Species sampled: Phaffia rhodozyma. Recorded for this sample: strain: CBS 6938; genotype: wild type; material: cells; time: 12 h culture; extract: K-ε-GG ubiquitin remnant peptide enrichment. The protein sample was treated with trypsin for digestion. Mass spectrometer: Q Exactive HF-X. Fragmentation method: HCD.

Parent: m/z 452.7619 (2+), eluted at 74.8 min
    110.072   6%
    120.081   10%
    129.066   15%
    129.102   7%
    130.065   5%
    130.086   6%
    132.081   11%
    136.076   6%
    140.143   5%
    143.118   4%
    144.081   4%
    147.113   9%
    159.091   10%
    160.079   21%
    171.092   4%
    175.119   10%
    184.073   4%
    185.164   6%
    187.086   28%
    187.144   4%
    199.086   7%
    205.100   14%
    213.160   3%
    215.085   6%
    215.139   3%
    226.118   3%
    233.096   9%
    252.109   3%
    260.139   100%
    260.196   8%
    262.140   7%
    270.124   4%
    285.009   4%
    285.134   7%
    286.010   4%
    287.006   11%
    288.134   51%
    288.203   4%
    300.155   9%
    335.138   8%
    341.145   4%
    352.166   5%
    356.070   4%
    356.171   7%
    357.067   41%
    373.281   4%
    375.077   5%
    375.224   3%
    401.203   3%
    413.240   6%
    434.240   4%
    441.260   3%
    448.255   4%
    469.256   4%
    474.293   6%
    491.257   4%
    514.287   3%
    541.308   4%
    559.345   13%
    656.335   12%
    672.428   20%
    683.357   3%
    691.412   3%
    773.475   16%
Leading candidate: MTLGEIIK - near certain
Theoretical neutral mass: 903.5099 Da | Explained intensity: 18% | Bond coverage: 6 of 7 | Taxon: Phaffia rhodozyma | Residues the ladder does not order: G4-E5
Fragment assignments:
mz,ion
129.102,y1-H2O+
130.086,y1-NH3+
147.113,y1+
205.100,a2+
215.085,b2-H2O+
233.096,b2+
260.196,y2+
373.281,y3+
559.345,y5+
672.428,y6+
773.475,y7+